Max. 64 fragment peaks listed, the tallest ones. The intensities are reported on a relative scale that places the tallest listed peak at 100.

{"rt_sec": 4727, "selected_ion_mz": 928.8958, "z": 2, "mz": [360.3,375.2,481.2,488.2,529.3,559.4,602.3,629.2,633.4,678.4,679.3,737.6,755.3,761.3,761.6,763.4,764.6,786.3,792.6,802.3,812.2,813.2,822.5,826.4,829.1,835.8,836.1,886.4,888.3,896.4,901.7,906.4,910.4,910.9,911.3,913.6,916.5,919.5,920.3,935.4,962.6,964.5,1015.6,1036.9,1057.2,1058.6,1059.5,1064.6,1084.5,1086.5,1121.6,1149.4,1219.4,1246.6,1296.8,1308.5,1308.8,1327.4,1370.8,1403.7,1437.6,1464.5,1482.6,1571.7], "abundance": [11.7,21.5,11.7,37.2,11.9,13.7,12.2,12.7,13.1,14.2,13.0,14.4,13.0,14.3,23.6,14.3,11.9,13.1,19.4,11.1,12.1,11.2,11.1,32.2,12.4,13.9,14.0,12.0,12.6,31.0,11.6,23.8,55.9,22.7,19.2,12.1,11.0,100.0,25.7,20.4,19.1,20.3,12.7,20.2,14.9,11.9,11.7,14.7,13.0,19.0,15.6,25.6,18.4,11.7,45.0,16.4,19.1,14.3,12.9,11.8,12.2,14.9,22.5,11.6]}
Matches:
* DAVDGGYDEDGGFAINGGK (confidence 0.99)
Error: -4.8 ppm
Explained intensity: 24%
Cleavages seen: 7 of 18
Neutral mass: 1855.777 Da
Ions assigned:
- y4+, 375.2
- y5+, 488.2
- y8+, 763.4
- y10+, 935.4
- y11+, 1064.6
- y16+, 1571.7
- y16++, 786.3
- y17++, 835.8
- b15+, 1482.6
- b15-H2O+, 1464.5
- p-H2O++, 919.5

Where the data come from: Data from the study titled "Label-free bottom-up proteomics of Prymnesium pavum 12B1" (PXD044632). Sample from Prymnesium parvum. Experimental condition: strain: 12B1; material: lyophilized cell pellet; extract: tryptic peptides (urea/SDS lysate). Peptides were generated by digestion with trypsin. These are CID spectra acquired on Orbitrap Fusion. Fragment tolerance: 0.5 m/z.